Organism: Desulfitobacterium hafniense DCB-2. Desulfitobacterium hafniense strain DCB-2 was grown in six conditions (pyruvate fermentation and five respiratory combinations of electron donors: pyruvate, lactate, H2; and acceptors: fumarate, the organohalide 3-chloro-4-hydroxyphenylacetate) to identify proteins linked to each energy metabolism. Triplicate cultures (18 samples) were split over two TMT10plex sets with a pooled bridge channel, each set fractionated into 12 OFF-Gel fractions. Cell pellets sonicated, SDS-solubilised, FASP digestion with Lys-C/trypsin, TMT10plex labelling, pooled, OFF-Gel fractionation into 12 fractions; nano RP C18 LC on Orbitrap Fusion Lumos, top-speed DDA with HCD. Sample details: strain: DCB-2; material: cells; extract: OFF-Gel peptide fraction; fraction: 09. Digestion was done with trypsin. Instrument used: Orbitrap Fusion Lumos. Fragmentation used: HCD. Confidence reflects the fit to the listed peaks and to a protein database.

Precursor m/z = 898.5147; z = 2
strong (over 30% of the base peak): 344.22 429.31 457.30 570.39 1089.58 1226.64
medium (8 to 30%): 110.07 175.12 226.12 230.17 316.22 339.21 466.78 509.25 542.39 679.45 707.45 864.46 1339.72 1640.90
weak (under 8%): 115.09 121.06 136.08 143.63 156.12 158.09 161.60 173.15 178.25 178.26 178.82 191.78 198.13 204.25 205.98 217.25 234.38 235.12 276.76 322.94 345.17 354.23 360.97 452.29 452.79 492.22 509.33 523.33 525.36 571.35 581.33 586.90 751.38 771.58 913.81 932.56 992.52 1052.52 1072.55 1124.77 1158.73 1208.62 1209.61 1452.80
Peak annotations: 175.12 is y(1), 509.25 is y(4), 751.38 is y(6), 864.46 is y(7), 992.52 is y(8), 1089.58 is y(9), 1226.64 is y(10), 1339.72 is y(11), 1452.80 is y(12), 344.22 is b(1), 457.30 is b(2), 570.39 is b(3), 707.45 is b(4), 932.56 is b(6), 466.78 is b(6)^2, 523.33 is b(7)^2, 1158.73 is b(8), 158.09 is y(1)-17, 492.22 is y(4)-17, 1072.55 is y(9)-17, 1208.62 is y(10)-18, 1209.61 is y(10)-17, 316.22 is a(1), 429.31 is a(2), 542.39 is a(3), 679.45 is a(4), 198.13 is int. PQ-28, 226.12 is int. PQ, 235.12 is int. HP, 339.21 is int. PQI, 452.29 is int. PQIL, 581.33 is int. PQILE, 110.07 is imm H, 136.08 is imm Y, 230.17 is tag ion
Candidate: [+229.1629]-NLIHPQILENGYR
Confidence: 0.99
Calculated mass: 1794.9944 Da
Precursor error: +11.4 ppm
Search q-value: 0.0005
Protein match: Transcriptional regulator, MerR family (Dhaf_2524, B8FUD7)